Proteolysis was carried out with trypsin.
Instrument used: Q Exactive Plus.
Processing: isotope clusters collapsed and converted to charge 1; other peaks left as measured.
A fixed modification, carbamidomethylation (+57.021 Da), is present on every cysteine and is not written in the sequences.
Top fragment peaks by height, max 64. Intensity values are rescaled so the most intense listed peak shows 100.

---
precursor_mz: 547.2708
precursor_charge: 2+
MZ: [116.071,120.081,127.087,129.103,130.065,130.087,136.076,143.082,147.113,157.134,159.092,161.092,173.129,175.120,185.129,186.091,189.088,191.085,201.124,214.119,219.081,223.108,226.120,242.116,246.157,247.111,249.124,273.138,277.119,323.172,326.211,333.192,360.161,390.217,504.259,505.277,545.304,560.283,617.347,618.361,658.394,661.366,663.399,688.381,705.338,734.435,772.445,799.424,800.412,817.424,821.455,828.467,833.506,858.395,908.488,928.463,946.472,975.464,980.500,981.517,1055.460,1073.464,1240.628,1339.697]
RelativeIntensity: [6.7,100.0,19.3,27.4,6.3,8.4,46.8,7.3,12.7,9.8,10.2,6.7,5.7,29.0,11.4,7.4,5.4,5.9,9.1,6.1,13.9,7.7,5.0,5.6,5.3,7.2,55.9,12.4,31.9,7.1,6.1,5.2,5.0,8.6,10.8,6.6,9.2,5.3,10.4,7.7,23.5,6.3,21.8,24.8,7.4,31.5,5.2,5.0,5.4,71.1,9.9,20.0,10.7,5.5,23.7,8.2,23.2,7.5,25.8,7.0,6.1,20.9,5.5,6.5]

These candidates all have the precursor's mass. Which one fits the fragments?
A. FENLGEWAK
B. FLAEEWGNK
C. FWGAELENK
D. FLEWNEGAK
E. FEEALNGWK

Selected: E, FEEALNGWK. Counting the matched b and y ions gives 4 for A, 3 for B, 2 for C, 2 for D and 9 for E.

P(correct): 99%
What each peak is: imm. F 120.081 | y1-H2O 129.103 | y1-NH3 130.087 | y1 147.113 | internal-AL-CO 157.134 | imm. W 159.092 | internal-AL 185.129 | a2 249.124 | b2 277.119 | y2 333.192 | y3 390.217 | y4 504.259 | y5 617.347 | y6 688.381 | y7 817.424 | y8-H2O 928.463 | y8 946.472